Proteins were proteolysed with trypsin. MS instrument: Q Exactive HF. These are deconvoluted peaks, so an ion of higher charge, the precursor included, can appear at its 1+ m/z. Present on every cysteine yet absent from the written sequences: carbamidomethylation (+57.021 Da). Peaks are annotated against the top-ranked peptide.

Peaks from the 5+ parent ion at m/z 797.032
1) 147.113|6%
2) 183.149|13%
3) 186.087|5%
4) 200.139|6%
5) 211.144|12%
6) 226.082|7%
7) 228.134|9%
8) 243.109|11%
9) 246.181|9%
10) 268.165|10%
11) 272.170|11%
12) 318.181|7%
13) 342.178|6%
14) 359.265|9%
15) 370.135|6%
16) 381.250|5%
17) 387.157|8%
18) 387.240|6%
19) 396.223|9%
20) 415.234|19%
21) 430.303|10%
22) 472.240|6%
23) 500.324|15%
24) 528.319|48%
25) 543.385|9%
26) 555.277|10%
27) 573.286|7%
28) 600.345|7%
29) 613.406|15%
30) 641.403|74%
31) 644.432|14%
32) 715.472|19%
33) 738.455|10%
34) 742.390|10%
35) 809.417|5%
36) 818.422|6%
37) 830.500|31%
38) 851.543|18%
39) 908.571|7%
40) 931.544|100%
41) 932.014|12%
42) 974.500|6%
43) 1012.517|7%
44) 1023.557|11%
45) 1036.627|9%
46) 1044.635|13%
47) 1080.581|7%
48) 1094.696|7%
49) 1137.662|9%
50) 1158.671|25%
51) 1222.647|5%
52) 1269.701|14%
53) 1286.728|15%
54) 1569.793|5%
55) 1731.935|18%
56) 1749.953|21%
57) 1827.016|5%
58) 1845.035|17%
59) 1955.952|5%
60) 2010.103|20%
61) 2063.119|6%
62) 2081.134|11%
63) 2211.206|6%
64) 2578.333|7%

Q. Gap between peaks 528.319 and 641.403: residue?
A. Between the peaks lies a gap of 113.084, matching leucine or isoleucine (L/I), for which the residue mass is 113.084.

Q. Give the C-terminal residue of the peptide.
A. K = lysine.

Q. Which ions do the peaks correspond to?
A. 931.544 (y9), 641.403 (b6), 528.319 (b5), 830.500 (y8), 1158.671 (y11), 1749.953 (b17), 2010.103 (b19), 415.234 (int(PIGF)), 715.472 (y7), 1731.935 (b17-H2O), 851.543 (b8), 1845.035 (b18-H2O), 613.406 (a6), 500.324 (a5), 1286.728 (y12), 644.432 (y6), 1269.701 (y12-NH3), 183.149 (a2), 1044.635 (y10), 211.144 (b2), 932.014 (b18++), 243.109 (int(NQ)), 2081.134 (b20), 738.455 (b7), 268.165 (int(PIG)), 430.303 (y4), 1036.627 (b10), 396.223 (int(PLGQ)), 359.265 (y3), 246.181 (y2), 543.385 (y5), 1137.662 (b11), 228.134 (int(QV)), 318.181 (int(IGF)), 2578.333 (b25-H2O), 147.113 (y1), 342.178 (int(NQV)), 2063.119 (b20-H2O), 200.139 (int(QV-CO)), 381.250 (b4), 186.087 (int(GQ))

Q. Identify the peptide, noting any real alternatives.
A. IPIGFIPLGQTSSLSHTLFAESGNQVQNITDATLAIVK, 98%

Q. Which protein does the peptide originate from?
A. Acylglycerol kinase, mitochondrial (Agk, G3HGK7), residues 147 to 184.

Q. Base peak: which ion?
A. mz=931.544; ion=y9; description=the last 9 residues (TDATLAIVK), charge 1+

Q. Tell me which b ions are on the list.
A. b2, b4, b5, b6, b7, b8, b10, b11, b17, b18, b19 and b20.

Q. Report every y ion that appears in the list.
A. y1, y2, y3, y4, y5, y6, y7, y8, y9, y10, y11 and y12.